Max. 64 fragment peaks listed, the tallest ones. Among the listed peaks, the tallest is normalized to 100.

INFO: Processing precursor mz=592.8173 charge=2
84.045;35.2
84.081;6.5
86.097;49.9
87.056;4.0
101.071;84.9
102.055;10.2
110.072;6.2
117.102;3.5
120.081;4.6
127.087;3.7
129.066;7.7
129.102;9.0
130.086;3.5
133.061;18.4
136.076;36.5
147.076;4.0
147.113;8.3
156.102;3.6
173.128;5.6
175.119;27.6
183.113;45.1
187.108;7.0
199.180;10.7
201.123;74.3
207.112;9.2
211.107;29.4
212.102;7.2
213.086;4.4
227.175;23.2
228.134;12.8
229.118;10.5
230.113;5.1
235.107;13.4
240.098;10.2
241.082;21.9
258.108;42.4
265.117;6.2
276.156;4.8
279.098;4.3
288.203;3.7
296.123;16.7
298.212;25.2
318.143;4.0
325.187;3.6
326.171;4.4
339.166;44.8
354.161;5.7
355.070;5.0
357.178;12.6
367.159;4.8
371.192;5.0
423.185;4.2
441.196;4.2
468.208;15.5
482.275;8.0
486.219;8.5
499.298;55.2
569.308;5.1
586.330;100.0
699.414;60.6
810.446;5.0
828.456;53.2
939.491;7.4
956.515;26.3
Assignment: EVQEISPNLR
Confidence: very high
Could also be: nothing close
Calculated monoisotopic mass: 1183.6197 Da; Error: +0.3 ppm; Intensity explained: 70%; Bond coverage: 7 of 9; From protein: UPF0325 protein YaeH (yaeH, P62769); Location: 68-77; Species: Escherichia coli; Neutral mass: 1183.620 Da; Residues the ladder does not order: E1-V2, P7-N8
Peak assignments: 84.05: immonium E-18 | 86.10: immonium L/I | 87.06: immonium N | 101.07: immonium Q | 102.06: a1 | 175.12: y1 | 201.12: a2 | 211.11: b2-18 | 212.10: internal-PN | 228.13: internal-VQ | 229.12: b2 | 230.11: internal-QE-28 | 240.10: internal-QE-18 | 258.11: internal-QE | 288.20: y2 | 325.19: internal-PNL | 339.17: b3-18 | 357.18: b3 | 371.19: internal-QEI | 468.21: b4-18 | 482.28: y4-17 | 486.22: b4 | 499.30: y4 | 569.31: y5-17 | 586.33: y5 | 699.41: y6 | 810.45: y7-18 | 828.46: y7 | 939.49: y8-17 | 956.52: y8

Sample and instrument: The sample originates from Escherichia coli. Sample details: run type: fraction series; material: cells; pool: peptides of all growth temperatures (37°C and 42°C); extract: high pH reversed-phase peptide fraction. Cleaved with trypsin. Instrument: Q Exactive.